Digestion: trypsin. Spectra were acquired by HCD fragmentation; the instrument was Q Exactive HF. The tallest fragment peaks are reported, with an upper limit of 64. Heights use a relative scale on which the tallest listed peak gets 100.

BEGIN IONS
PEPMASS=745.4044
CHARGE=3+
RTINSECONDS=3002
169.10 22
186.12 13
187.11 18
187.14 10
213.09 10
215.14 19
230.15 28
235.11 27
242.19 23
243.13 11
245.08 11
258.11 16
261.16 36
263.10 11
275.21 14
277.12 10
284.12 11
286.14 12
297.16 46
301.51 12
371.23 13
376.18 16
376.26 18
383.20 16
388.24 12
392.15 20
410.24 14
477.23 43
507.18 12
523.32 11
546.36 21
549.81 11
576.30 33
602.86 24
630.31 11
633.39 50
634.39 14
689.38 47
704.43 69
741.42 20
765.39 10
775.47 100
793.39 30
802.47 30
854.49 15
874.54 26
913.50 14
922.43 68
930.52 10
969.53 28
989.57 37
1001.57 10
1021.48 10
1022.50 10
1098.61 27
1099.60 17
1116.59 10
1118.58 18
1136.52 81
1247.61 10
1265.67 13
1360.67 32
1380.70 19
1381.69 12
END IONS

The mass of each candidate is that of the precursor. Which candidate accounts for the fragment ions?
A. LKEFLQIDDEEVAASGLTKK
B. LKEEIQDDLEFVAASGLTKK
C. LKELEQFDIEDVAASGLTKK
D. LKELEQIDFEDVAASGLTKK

Answer: D
Matching b and y ions: 11 for A, 12 for B, 14 for C and 18 for D.

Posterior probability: 0.99
What each peak is:
* 275.21 = y2
* 376.26 = y3
* 546.36 = y5
* 633.39 = y6
* 704.43 = y7
* 775.47 = y8
* 388.24 = y8^2+
* 874.54 = y9
* 989.57 = y10
* 1265.67 = y12
* 1380.70 = y13
* 242.19 = b2
* 371.23 = b3
* 741.42 = b6
* 854.49 = b7
* 969.53 = b8
* 1116.59 = b9
* 1360.67 = b11
* 286.14 = internal-DVA
* 392.15 = internal-DFE
* 507.18 = internal-DFED